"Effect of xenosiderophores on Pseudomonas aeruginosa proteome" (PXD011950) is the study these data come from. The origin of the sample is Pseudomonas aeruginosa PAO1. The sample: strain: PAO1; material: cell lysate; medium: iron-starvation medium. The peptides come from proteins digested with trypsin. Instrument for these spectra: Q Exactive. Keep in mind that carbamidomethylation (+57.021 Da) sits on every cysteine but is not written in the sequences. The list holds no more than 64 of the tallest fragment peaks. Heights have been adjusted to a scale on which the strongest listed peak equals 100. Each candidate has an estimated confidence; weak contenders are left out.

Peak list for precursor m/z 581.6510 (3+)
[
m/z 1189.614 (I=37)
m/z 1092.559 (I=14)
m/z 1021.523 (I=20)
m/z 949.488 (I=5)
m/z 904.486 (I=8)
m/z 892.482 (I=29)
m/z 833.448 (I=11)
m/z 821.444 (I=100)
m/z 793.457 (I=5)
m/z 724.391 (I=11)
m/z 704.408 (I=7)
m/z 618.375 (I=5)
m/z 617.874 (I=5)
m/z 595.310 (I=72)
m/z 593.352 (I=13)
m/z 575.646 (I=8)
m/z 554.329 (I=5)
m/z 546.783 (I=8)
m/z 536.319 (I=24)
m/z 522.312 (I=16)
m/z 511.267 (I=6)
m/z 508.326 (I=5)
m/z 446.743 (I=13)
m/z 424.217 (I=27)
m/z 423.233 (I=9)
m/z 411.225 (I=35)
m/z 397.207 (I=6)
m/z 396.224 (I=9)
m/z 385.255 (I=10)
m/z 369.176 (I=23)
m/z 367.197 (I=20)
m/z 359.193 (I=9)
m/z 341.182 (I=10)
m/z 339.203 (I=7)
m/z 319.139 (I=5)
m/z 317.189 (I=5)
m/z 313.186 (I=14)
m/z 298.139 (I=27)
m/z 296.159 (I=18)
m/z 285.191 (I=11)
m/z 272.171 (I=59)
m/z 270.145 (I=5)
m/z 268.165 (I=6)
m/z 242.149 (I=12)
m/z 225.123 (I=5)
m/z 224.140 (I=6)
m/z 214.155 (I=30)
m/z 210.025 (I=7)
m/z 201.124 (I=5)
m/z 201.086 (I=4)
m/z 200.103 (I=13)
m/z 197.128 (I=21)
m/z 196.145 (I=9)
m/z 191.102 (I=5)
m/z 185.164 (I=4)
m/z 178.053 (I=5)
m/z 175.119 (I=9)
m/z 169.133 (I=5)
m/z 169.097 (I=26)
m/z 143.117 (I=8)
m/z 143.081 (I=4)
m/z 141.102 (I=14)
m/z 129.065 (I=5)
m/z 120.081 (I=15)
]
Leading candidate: QLAAGLPAEAPMAHLPR (confident)
Molecular formula: C77H127N23O21S; Calculated mass: 1741.9298 Da; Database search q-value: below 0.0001; Taxon: Pseudomonas aeruginosa; Residues whose order the peaks leave open: Q1-L2, A4-L6
Peak assignments: 175.12 [y1], 272.17 [y2], 385.26 [y3], 522.31 [y4], 593.35 [y5], 724.39 [y6], 821.44 [y7], 411.23 [y7++], 892.48 [y8], 446.74 [y8++], 1021.52 [y9], 511.27 [y9++], 1092.56 [y10], 546.78 [y10++], 1189.61 [y11], 595.31 [y11++], 242.15 [b2], 313.19 [b3], 554.33 [b6], 224.14 [b2-H2O], 225.12 [b2-NH3], 296.16 [b3-NH3], 367.20 [b4-NH3], 423.23 [b5-H2O], 424.22 [b5-NH3], 536.32 [b6-H2O], 704.41 [b8-H2O], 833.45 [b9-H2O], 904.49 [b10-H2O], 214.16 [a2], 285.19 [a3], 575.65 [precursor-H2O+++], 129.07 [AG internal], 141.10 [PA-CO internal], 143.08 [AA internal], 169.10 [PA internal], 200.10 [AAG internal], 201.09 [AE internal], 268.17 [GLP internal], 298.14 [PAE internal], 339.20 [AGLP internal], 369.18 [PAEA internal]